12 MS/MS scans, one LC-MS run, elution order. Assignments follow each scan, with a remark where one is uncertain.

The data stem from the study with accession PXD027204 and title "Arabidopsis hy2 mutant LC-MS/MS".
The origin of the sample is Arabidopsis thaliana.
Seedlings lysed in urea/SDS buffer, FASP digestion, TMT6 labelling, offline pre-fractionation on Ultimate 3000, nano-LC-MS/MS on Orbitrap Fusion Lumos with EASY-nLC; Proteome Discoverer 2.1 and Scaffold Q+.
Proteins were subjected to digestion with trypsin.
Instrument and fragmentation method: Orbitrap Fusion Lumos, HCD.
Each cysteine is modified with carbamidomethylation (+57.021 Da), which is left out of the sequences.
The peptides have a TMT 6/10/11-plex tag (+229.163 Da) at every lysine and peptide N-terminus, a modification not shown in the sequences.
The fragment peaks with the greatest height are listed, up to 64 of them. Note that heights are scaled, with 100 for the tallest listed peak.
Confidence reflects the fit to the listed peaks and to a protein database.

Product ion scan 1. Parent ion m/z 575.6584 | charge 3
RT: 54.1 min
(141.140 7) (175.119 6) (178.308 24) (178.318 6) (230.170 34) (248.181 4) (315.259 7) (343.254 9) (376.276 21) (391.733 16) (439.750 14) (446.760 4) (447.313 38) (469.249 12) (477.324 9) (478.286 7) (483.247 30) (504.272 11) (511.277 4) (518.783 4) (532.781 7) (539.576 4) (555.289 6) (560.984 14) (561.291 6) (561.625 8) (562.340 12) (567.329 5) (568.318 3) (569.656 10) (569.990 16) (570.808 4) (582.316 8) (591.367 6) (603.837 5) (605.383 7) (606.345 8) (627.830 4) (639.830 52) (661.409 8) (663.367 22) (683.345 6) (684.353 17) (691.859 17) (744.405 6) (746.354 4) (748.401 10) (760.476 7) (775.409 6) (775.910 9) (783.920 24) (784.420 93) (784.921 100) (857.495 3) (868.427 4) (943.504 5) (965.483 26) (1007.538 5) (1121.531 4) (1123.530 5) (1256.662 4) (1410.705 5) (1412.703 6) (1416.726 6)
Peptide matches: {"IQNAGTEVVDAK with a sodium ion in place of a proton (+21.982 Da); the site is not settled": 0.90}
Peaks accounted for:
tag ion	230.170
a1	315.259
b1	343.254
y1	376.276
y2	447.313
y3	562.340
prec-H2O+++	569.656
prec-H2O+++ M+1	569.990
y9++	570.808
y10++	627.830
y4	661.409
y11-NH3++	683.345
y11++	691.859
y5	760.476
b7	965.483

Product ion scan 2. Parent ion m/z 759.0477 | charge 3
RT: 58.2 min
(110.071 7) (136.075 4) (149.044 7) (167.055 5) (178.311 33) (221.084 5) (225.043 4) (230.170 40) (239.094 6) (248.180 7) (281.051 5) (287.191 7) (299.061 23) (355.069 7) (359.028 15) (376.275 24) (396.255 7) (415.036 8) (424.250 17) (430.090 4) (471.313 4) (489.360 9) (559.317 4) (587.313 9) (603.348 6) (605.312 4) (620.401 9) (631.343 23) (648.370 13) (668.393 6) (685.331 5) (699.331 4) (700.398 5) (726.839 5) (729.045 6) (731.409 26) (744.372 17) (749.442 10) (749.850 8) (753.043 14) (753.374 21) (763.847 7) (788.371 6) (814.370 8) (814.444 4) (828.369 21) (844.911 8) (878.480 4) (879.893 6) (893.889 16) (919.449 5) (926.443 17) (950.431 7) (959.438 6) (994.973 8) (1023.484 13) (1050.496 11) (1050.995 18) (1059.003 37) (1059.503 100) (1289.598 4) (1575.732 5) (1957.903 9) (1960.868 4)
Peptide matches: unknown

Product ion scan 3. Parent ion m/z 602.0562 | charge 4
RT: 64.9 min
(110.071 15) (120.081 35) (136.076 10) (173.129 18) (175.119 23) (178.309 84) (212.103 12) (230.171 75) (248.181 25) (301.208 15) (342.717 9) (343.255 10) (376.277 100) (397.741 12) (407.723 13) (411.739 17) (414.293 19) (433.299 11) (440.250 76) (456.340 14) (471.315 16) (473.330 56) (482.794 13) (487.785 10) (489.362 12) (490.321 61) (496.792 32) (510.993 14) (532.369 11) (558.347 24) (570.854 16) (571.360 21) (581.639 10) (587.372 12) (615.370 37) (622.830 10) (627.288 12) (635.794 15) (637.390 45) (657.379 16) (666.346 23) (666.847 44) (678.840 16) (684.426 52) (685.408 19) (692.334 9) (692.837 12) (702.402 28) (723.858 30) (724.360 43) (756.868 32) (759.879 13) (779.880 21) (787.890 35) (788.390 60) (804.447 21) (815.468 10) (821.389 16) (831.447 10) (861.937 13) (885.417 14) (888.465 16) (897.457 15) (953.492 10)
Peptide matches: no confident match

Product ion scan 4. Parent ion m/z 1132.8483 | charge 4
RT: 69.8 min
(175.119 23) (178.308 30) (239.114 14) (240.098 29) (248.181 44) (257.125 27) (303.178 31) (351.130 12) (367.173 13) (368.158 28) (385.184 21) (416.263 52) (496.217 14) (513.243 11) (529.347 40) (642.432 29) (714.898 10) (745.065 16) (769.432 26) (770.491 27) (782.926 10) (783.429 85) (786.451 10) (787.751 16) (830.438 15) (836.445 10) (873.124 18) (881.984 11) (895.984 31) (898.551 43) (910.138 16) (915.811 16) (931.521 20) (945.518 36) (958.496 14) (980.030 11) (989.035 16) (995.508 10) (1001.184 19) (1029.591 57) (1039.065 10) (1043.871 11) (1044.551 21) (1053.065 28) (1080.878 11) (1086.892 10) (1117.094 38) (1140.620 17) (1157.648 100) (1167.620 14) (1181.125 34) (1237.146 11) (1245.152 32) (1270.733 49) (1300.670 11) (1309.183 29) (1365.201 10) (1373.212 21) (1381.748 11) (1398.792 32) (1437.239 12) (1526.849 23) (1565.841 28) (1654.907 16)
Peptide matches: {"AREQQLQQSQHPQVSQQQQQQQQQQIQMQQLLLQR as its M+3 isotope": 0.80}
Peaks accounted for:
y1	175.119
y2	303.178
int. QQQ	385.184
y3	416.263
int. QQQQ	513.243
y4	529.347
y5	642.432
y6	770.491
y7	898.551
y8	1029.591
y9-NH3	1140.620
y9	1157.648
y10	1270.733
y11	1398.792
y12	1526.849
y13	1654.907

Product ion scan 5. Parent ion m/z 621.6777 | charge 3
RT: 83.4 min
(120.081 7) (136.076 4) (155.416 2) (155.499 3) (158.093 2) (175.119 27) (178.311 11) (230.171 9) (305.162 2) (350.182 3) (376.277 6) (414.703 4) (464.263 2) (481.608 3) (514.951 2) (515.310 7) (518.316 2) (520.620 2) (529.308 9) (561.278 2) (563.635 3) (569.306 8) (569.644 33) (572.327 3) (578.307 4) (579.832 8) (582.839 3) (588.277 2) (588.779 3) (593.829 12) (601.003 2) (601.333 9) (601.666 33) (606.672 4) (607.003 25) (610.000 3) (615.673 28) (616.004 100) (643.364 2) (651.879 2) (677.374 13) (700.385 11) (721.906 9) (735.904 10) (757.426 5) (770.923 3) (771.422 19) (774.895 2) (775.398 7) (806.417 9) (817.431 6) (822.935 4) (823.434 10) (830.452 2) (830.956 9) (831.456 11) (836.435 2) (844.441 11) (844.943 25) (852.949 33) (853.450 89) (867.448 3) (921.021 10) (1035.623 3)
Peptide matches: {"KTFAEEVNAAFR, carrying a sodium ion in place of a proton (+21.982 Da) at an undetermined site": 0.90}
Peaks accounted for:
immonium F	120.081
y1-NH3	158.093
y1	175.119
tag ion	230.171
y2-NH3	305.162
y7++	414.703
y4	464.263
b5++	518.316
y5-NH3	561.278
y5	578.307
y10++	588.277
y10++ M+1	588.779
b6++	593.829
prec-H2O+++	615.673
prec-NH3+++	616.004
b7++	643.364
y6	677.374
b8++	700.385
b9++	735.904
b10++	771.422
b5	1035.623

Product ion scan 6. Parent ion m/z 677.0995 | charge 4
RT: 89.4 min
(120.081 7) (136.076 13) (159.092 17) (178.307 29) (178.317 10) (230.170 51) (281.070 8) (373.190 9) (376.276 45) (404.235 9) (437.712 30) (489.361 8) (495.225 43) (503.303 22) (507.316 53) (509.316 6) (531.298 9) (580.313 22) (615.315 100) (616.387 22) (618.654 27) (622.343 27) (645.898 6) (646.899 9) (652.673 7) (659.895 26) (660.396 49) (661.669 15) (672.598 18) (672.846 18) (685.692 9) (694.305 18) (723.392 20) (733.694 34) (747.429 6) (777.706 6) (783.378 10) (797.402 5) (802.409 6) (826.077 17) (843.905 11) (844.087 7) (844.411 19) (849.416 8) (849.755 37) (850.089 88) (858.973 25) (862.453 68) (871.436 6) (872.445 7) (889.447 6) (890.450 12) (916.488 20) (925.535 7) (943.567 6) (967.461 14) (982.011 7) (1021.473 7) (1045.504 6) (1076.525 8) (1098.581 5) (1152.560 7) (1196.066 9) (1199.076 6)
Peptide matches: {"SSVLMDVKPWDDETDMK plus a sodium ion in place of a proton (+21.982 Da), site not determined": 0.90}
Peaks accounted for:
immonium W	159.092
tag ion	230.170
y1	376.276
b2	404.235
y5++	437.712
y6++	495.225
b3	503.303
y2	507.316
y11+++	615.315
b4	616.387
y3	622.343
b8++	659.895
prec-H2O++++	672.598
prec-NH3++++	672.846
y9++	694.305
y4	723.392
b5	747.429
b11++	858.973
b6	862.453
b12++	916.488
y13++	1045.504

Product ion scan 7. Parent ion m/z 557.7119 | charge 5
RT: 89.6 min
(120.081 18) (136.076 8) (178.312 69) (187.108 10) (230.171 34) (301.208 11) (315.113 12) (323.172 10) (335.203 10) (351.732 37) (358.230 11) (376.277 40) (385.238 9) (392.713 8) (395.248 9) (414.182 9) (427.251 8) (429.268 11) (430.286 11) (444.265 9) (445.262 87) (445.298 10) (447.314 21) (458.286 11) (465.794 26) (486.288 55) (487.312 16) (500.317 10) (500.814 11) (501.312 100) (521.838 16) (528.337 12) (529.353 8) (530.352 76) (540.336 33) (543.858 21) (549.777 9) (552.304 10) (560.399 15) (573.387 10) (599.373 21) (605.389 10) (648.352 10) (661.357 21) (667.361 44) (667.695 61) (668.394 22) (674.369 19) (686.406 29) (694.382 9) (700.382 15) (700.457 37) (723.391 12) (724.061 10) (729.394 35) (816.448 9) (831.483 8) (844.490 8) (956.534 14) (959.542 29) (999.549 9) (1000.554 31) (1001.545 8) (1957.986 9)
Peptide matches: {"AQGLSVGSSLVEEDKLDLAK, carrying a calcium ion in place of two protons (+37.947 Da) at an undetermined site": 0.90}
Peaks accounted for:
tag ion	230.171
b1	301.208
y1	376.277
b2	429.268
y2-NH3	430.286
y2	447.314
b3	486.288
y3	560.399
y6++	573.387
b4	599.373
y13+++	648.352
y14+++	667.361
y14+++ M+1	667.695
b5-H2O	668.394
b5	686.406
y15+++	700.382
y16+++	729.394

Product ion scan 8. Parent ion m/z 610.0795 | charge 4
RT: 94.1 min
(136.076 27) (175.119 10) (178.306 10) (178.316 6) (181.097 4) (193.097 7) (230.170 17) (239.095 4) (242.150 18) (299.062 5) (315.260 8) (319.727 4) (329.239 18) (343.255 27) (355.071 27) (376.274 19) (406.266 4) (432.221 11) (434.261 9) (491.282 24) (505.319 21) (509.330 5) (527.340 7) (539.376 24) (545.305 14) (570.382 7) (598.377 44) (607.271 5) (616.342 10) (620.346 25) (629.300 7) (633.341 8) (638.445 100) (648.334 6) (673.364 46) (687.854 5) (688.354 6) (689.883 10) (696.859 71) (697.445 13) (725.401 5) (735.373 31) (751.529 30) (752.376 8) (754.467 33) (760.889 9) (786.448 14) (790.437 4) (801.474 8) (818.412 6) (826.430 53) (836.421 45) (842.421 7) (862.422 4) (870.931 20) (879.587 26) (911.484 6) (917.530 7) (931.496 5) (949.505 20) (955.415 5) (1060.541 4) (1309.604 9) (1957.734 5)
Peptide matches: {"IPSAVGYQPTLASDLGALQER + a sodium ion in place of a proton (+21.982 Da) (site open)": 0.90}
Peaks accounted for:
immonium Y	136.076
y1	175.119
tag ion	230.170
int. LGA	242.150
a1	315.260
b1	343.255
y3	432.221
b3-H2O	509.330
b3	527.340
y4	545.305
a4	570.382
b4	598.377
int. PTLASD[+21.9819]	607.271
y5	616.342
y12++	648.334
y6	673.364
y13-H2O++	687.854
y13-H2O++ M+1	688.354
y13++	696.859
b5	697.445
y14-NH3++	752.376
b6	754.467
y14++	760.889
y7	786.448
y15++	842.421
y16-NH3++	862.422
y16++	870.931
b7	917.530

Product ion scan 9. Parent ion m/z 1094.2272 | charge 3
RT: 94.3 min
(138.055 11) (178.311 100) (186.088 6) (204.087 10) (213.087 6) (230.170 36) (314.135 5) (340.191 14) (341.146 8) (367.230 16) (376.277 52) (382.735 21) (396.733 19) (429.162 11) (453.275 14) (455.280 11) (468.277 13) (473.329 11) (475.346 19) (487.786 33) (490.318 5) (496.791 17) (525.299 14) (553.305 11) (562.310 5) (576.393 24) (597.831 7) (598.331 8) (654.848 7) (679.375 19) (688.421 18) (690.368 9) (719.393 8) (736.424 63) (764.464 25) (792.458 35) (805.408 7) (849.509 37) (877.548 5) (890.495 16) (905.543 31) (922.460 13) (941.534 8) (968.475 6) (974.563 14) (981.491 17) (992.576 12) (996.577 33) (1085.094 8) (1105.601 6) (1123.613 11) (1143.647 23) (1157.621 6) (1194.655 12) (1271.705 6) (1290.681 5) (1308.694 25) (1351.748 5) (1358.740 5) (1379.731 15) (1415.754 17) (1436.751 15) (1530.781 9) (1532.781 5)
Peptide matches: {"HTGPGILSMANAGPNTN[+0.9840]GSQFFICTVK as its M+2 isotope": 0.90}
Chemical formula: C138[13C]8H230N36[15N]2O43S2
Calculated monoisotopic mass: 3277.6629 Da
Bond coverage: 23 of 26
Peaks accounted for:
int. AN	186.088
tag ion	230.170
b5++	340.191
b1	367.230
y1	376.277
b6++	396.733
b7++	453.275
b2	468.277
y2	475.346
b8-H2O++	487.786
b8++	496.791
b3	525.299
b9-H2O++	553.305
b9++	562.310
y3	576.393
b10++	597.831
b10++ M+1	598.331
b11++	654.848
b5	679.375
b12++	690.368
y4-NH3	719.393
y4	736.424
a6	764.464
b6	792.458
y5	849.509
a7	877.548
b7	905.543
b8-H2O	974.563
b8	992.576
y6	996.577
b9-H2O	1105.601
b9	1123.613
y7	1143.647
b10	1194.655
y8	1271.705
b11-H2O	1290.681
b11	1308.694
y9	1358.740
b12	1379.731
y10	1415.754
b13	1436.751
y11	1530.781

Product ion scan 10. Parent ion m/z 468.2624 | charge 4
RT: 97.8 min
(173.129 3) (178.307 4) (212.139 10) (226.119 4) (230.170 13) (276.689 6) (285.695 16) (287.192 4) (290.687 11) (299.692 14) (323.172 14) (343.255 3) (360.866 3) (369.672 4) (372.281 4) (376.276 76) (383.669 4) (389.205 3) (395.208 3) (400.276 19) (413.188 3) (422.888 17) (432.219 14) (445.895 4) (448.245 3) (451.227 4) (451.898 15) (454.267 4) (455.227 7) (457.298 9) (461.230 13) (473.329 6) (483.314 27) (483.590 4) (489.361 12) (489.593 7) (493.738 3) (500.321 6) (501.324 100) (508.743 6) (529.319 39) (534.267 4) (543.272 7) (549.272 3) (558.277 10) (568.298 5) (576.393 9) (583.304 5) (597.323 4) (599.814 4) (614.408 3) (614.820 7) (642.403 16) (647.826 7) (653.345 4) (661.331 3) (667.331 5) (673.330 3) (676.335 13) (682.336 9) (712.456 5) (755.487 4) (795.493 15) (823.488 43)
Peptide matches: {"GLELLVSEGESIK with a calcium ion in place of two protons (+37.947 Da); the site is not settled": 0.90}
Peaks accounted for:
tag ion	230.170
b1	287.192
a2	372.281
y1	376.276
b2	400.276
y2	489.361
a3	501.324
y7++	508.743
b3	529.319
y8-H2O++	549.272
y8++	558.277
y3	576.393
a4	614.408
y9++	614.820
b4	642.403
b5	755.487

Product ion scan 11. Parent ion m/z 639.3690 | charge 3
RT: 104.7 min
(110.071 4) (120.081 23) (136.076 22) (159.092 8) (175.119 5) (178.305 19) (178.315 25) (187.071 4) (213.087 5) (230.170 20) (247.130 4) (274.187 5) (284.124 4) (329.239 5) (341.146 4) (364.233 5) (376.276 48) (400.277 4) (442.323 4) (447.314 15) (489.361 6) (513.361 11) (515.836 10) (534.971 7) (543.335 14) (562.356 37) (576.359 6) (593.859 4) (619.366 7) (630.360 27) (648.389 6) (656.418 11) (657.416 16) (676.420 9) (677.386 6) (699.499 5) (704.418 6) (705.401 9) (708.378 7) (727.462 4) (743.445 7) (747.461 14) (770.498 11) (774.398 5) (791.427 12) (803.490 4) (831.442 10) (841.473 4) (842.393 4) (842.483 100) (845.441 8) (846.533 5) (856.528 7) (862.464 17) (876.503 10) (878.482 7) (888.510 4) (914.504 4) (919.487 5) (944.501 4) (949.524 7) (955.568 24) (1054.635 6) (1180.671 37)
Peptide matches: {"VVDLADIVANN[+0.9840]WK": 0.99}
Chemical formula: C82[13C]8H144N18[15N]2O25
Calculated monoisotopic mass: 1915.0821 Da
Precursor error: +1.6 ppm
Bond coverage: 11 of 12
Peaks accounted for:
immonium W	159.092
int. AD	187.071
tag ion	230.170
b1	329.239
y1	376.276
b3	543.335
y2	562.356
b4	656.418
y3	677.386
b5	727.462
y4-NH3	774.398
y4	791.427
b6	842.483
y5-NH3	845.441
y5	862.464
y6-NH3	944.501
b7	955.568
b8	1054.635

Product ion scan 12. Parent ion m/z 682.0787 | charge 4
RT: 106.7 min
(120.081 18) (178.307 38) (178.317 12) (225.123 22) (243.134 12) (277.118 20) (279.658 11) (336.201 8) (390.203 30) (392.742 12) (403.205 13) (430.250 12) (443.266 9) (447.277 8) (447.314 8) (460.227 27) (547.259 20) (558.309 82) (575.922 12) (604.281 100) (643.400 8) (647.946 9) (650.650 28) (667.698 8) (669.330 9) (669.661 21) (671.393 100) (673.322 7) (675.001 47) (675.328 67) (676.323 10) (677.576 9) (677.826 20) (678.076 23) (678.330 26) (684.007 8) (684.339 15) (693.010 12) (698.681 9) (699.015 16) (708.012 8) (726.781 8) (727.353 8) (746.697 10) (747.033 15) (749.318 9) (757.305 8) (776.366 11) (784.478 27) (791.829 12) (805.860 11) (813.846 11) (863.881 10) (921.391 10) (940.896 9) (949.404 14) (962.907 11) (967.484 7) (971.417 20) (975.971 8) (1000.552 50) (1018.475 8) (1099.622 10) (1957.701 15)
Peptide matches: {"AEQLITDVLQEAEAGNTAGSGGGGGR and a calcium ion in place of two protons (+37.947 Da), position not fixed by the fragments": 0.90}
Peaks accounted for:
y5	403.205
b2	430.250
y6	460.227
y7	547.259
b3	558.309
y8	604.281
a4	643.400
b4	671.393
prec-H2O++++	677.576
prec-NH3++++	677.826
prec-NH3++++ M+1	678.076
prec-NH3++++ M+2	678.330
y17++	757.305
y10	776.366
b5	784.478
y18++	813.846
y21-NH3++	962.907
y21++	971.417
b7	1000.552
y13	1018.475
b8	1099.622